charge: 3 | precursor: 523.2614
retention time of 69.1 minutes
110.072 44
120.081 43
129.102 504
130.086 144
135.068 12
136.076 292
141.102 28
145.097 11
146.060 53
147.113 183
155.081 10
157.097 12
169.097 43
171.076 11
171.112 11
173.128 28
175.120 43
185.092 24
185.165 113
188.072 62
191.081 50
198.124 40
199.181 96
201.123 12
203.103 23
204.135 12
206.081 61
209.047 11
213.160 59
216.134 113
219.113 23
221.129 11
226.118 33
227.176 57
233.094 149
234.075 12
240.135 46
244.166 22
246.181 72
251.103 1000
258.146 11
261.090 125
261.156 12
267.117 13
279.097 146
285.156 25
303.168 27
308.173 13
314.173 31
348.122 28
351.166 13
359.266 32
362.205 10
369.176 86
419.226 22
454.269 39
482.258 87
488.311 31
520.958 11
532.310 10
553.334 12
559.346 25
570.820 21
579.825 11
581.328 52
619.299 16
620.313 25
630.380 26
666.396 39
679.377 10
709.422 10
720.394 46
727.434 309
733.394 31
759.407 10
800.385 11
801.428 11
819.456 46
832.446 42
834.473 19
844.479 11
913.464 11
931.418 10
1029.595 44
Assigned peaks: 129.102 y(1)-H2O | 130.086 y(1)-NH3 | 136.076 imm. Y | 141.102 int. PA-CO | 147.113 y(1) | 169.097 int. PA | 185.165 int. LV-CO | 198.124 int. SK-H2O | 213.160 int. LV | 216.134 int. SK | 240.135 int. PAA | 246.181 y(2) | 251.103 a(2) | 261.090 b(2)-H2O | 279.097 b(2) | 285.156 int. SSK-H2O | 303.168 int. SSK | 314.173 int. AEL | 348.122 int. MES | 359.266 y(3) | 369.176 int. PAAE | 482.258 int. PAAEL | 488.311 y(4) | 559.346 y(5) | 570.820 y(11)-H2O^2 | 579.825 y(11)^2 | 581.328 int. PAAELV | 630.380 y(6) | 709.422 y(7)-H2O | 727.434 y(7) | 1029.595 y(10)
Match: DYMESSKPAAELVK
Probability: 99%
Calculated mass: 1566.7600 Da | Explained intensity: 72% | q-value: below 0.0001 | Neutral mass: 1566.762 Da

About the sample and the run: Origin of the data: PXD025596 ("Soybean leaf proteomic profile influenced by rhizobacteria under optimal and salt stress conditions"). The origin of the sample is Glycine max. Recorded for this sample: material: leaf; setting: growth chamber, vermiculite; time: 28 days after planting. Proteins were digested with trypsin. The instrument was Q Exactive HF.